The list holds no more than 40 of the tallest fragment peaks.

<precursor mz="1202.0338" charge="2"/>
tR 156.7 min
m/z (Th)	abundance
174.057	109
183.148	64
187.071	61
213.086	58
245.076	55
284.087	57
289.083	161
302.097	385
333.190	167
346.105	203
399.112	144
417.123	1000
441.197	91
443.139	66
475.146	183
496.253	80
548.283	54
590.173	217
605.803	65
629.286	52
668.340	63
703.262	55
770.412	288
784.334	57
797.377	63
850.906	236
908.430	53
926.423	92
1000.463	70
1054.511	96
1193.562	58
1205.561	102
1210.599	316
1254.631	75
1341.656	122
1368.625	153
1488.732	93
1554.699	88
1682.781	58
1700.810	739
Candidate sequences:
1. [Acetyl]-MDGEDIPDFSSLKEETAYWK (confidence 99%)
Formula: C107H155N23O38S; Theoretical neutral mass: 2402.0624 Da; Precursor error: -3.9 ppm; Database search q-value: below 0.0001; Precursor neutral mass: 2402.053 Da
Ions assigned: 333.190 is y2, 496.253 is y3, 668.340 is y5, 797.377 is y6, 926.423 is y7, 1054.511 is y8, 1254.631 is y10, 1341.656 is y11, 1488.732 is y12, 1700.810 is y14, 850.906 is y14++, 174.057 is b1, 289.083 is b2, 346.105 is b3, 475.146 is b4, 590.173 is b5, 703.262 is b6, 1682.781 is y14-H2O, 187.071 is internal GE, 213.086 is internal PD, 245.076 is internal ED, 284.087 is internal DGE-H2O, 302.097 is internal DGE, 417.123 is internal DGED, 441.197 is internal DIPD

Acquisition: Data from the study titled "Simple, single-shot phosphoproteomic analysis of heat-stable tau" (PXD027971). Species in the dataset: Macaca mulatta and Rattus norvegicus. Experimental condition: material: dorsolateral prefrontal cortex; time: 25.3 years of age; age group: aged; extract: heat-stable fraction, total lysate (unenriched). Enzyme: trypsin. These spectra were measured on Q Exactive.